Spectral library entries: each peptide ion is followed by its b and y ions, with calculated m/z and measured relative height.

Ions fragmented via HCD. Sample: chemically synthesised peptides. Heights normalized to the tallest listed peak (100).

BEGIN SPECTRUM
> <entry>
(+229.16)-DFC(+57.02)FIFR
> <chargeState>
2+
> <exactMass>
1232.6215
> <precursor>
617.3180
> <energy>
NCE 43
               Mass  Relative intensity               label
             175.12                 100                  y1
             322.19                  15                  y2
             345.20                  45                  b1
             435.27                   5                  y3
             492.27                  21                  b2
             582.34                   6                  y4
             652.30                  54                  b3
             742.37                   4                  y5
             799.36                  26                  b4
             889.44                  25                  y6
             912.45                   5                  b5
END SPECTRUM

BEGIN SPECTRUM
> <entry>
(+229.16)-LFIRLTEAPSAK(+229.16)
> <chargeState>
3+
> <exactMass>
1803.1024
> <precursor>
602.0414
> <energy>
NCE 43
               Mass  Relative intensity               label
             316.20                  11                y4++
             343.25                  69                  b1
             376.28                  55                  y1
             380.26                  20                b4++
             447.31                  38                  y2
             487.32                   4                b6++
             490.32                 100                  b2
             534.34                  67                  y3
             551.84                  21                b7++
             587.36                  10                b8++
             603.41                  41                  b3
             631.40                  86                  y4
             635.89                   6                b9++
             657.90                   3               y10++
             679.41                   8               b10++
             702.43                  30                  y5
             731.43                   6               y11++
             759.51                   6                  b4
             831.48                  10                  y6
             932.53                   8                  y7
             973.64                   2                  b6
            1045.61                   8                  y8
            1102.68                  21                  b7
            1173.72                   4                  b8
            1357.80                   3                 b10
END SPECTRUM

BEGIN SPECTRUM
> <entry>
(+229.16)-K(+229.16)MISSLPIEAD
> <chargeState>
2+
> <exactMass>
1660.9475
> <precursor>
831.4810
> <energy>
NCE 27
               Mass  Relative intensity               label
             134.04                   5                  y1
             205.08                   2                  y2
             334.12                   6                  y3
             503.31                  14                b5++
             544.26                  42                  y5
             559.85                  87                b6++
             587.43                   3                  b1
             608.38                  18                b7++
             657.35                   2                  y6
             664.92                  55                b8++
             718.47                   2                  b2
             729.44                 100                b9++
             764.96                  49               b10++
             918.58                   3                  b4
            1005.62                   8                  b5
            1118.70                  31                  b6
            1328.84                   4                  b8
END SPECTRUM